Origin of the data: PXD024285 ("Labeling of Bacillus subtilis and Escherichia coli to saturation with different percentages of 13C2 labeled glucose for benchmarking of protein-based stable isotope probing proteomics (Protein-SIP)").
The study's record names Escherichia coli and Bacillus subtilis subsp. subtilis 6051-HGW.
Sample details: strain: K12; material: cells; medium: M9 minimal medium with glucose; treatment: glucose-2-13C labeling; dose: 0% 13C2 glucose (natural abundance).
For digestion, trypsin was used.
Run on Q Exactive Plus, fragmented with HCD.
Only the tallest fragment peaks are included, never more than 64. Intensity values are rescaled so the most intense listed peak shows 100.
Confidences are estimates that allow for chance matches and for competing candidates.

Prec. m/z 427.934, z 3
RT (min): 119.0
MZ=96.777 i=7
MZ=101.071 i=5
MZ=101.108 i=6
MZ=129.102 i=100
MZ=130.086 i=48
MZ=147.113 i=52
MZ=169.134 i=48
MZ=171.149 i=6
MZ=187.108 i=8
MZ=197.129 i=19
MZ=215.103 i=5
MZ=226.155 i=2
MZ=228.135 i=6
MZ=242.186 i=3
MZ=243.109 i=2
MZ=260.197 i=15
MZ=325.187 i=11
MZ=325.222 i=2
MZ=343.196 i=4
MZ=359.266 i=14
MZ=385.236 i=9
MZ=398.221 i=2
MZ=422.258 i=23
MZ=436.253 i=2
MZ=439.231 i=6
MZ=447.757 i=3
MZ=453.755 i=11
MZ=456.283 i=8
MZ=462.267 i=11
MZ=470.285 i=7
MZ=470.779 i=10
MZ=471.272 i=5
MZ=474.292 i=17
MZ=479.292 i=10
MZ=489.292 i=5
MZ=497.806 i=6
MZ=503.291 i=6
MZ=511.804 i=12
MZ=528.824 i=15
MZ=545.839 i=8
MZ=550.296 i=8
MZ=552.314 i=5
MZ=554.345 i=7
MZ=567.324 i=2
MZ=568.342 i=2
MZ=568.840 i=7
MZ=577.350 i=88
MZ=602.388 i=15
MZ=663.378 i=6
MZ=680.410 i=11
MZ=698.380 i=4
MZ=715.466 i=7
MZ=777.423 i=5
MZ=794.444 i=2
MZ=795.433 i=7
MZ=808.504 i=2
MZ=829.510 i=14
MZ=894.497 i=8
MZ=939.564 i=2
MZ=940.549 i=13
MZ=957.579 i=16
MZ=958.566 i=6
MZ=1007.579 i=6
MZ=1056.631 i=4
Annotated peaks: 147.113 [y1] | 260.197 [y2] | 359.266 [y3] | 474.292 [y4] | 602.388 [y5] | 715.466 [y6] | 829.510 [y7] | 957.579 [y8] | 479.292 [y8++] | 1056.631 [y9] | 528.824 [y9++] | 577.350 [y10++] | 385.236 [y10+++] | 226.155 [b2] | 325.222 [b3] | 567.324 [b5] | 680.410 [b6] | 808.504 [b7] | 462.267 [b8++] | 511.804 [b9++] | 568.342 [b10++] | 129.102 [y1-H2O] | 130.086 [y1-NH3] | 242.186 [y2-H2O] | 456.283 [y4-H2O] | 939.564 [y8-H2O] | 940.549 [y8-NH3] | 470.285 [y8-H2O++] | 470.779 [y8-NH3++] | 568.840 [y10-NH3++] | 436.253 [b4-NH3] | 550.296 [b5-NH3] | 663.378 [b6-NH3] | 453.755 [b8-NH3++] | 503.291 [b9-NH3++] | 101.108 [a1] | 422.258 [prec-NH3+++] | 169.134 [int PV-CO] | 187.108 [int DV-CO] | 197.129 [int PV] | 215.103 [int DV] | 228.135 [int VQ] | 243.109 [int QN] | 325.187 [int PVQ] | 343.196 [int KDV] | 439.231 [int PVQN] | 552.314 [int PVQNL] | 101.071 [Imm-Q]
First choice: KPVQNLKDVLK - 99%
Source protein: Colicin I receptor (cirA, P17315)
Protein positions: 62-72
Protein's organism: Escherichia coli
Observed mass: 1280.780 Da